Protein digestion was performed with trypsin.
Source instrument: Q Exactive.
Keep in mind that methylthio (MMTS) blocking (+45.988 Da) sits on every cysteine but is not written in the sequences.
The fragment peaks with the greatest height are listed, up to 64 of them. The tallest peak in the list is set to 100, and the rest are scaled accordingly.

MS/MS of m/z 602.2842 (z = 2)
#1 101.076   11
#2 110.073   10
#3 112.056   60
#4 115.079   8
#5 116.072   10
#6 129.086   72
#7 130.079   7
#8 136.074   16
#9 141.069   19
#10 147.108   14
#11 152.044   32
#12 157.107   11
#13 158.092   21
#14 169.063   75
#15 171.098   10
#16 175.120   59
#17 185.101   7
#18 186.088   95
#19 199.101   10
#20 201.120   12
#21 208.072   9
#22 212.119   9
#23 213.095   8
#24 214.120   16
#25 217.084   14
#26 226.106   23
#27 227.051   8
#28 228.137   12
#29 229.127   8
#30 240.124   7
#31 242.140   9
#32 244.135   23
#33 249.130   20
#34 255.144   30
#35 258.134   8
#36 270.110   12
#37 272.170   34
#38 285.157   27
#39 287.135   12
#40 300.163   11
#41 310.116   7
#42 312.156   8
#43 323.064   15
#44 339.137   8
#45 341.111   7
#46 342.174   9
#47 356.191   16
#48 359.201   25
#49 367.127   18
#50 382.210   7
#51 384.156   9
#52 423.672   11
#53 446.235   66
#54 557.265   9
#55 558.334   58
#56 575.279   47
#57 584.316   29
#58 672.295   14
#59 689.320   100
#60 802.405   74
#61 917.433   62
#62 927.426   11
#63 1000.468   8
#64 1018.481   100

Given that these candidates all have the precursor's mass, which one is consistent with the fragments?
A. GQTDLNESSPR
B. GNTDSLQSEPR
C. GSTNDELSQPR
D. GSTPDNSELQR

Pick A, GQTDLNESSPR. The b and y ions that match come to 11 for A, 2 for B, 2 for C and 1 for D.

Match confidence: near certain
Fragment annotation: 157.107 = y1-H2O | 158.092 = a2 | 169.063 = b2-NH3 | 175.120 = y1 | 186.088 = b2 | 217.084 = TD internal | 255.144 = y2-NH3 | 270.110 = b3-NH3 | 272.170 = y2 | 287.135 = b3 | 342.174 = y3-NH3 | 359.201 = y3 | 384.156 = b4-H2O | 446.235 = y4 | 557.265 = y5-H2O | 575.279 = y5 | 672.295 = y6-NH3 | 689.320 = y6 | 802.405 = y7 | 917.433 = y8 | 1000.468 = y9-H2O | 1018.481 = y9